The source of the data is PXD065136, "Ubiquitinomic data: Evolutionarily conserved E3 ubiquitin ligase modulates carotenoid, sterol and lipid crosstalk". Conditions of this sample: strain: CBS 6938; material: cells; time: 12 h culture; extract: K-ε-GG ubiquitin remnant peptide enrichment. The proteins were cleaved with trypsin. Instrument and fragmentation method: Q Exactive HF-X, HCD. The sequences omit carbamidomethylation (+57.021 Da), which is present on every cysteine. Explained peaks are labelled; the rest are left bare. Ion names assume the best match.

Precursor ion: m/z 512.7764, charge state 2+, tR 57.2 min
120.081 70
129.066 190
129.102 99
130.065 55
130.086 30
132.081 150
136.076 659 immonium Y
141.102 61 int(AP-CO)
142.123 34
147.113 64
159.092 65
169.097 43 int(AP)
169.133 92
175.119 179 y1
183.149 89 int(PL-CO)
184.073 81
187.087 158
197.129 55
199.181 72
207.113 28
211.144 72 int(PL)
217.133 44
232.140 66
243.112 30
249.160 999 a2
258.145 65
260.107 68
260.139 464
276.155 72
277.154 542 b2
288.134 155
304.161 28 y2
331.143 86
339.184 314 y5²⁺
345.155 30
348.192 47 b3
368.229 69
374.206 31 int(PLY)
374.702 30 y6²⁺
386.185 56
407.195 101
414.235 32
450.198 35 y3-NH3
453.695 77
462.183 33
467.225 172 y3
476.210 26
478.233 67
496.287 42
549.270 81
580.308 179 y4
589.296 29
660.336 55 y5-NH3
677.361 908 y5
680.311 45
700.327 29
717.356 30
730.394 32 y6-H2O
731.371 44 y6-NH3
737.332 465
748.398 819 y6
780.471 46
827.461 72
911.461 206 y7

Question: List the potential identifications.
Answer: LYAPLYER
Posterior probability: 99%
Further peaks fit a co-eluting peptide: TWGMAAMEK/2 at m/z 512.73, with 147.113 (y1); 276.155 (y2); 288.134 (b2); 345.155 (b3); 407.195 (y3); 478.233 (y4); 549.270 (y5); 680.311 (y6); 737.332 (y7)